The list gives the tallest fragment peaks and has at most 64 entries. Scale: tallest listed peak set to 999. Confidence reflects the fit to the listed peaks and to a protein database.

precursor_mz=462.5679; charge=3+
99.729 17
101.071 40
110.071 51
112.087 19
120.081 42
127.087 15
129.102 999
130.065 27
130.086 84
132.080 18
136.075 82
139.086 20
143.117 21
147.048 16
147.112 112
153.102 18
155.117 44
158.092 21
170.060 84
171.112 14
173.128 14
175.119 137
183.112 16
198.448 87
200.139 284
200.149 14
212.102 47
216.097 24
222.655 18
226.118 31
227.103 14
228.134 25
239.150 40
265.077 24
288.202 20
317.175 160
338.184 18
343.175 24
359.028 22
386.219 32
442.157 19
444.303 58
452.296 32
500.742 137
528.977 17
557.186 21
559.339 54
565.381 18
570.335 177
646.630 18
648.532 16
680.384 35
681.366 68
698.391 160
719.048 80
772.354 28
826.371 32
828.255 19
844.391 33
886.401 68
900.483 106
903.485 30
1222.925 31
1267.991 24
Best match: AKWPNDDDRIR
P(correct): 99%
Other contenders: nothing close
Modifications: none; Monoisotopic mass: 1384.6848 Da; Backbone bonds with an ion: 5 of 10; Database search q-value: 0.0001; Protein match: Alpha-1,4 glucan phosphorylase (A0A3Q0KNL7); Position in protein: 410-420; Measured neutral mass: 1384.682 Da; Residues the ladder does not order: A1-K2, P4-D8
Matched peaks:
- 175.119: y1
- 288.202: y2
- 444.303: y3
- 222.655: y3^2
- 500.742: y8^2
- 200.139: b2
- 386.219: b3
- 158.092: y1-NH3
- 772.354: y6-NH3
- 886.401: y7-NH3
- 183.112: b2-NH3
- 442.157: int(PNDD)
- 557.186: int(PNDDD)
- 112.087: R-NH3 immonium

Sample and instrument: The sample originates from Schistosoma mansoni. Reanalysis of shotgun proteomics data from dissected esophageal fragments of adult Schistosoma mansoni worms, aimed at characterising esophageal gland proteins (such as MEG proteins) as potential vaccine antigens. The original design compared esophageal fragments with the posterior male body as a reference proteome. Sample details: material: esophageal fragment of adult worm; time: adult, 45 days after mouse infection. The digest was prepared with trypsin. Run on Q Exactive HF.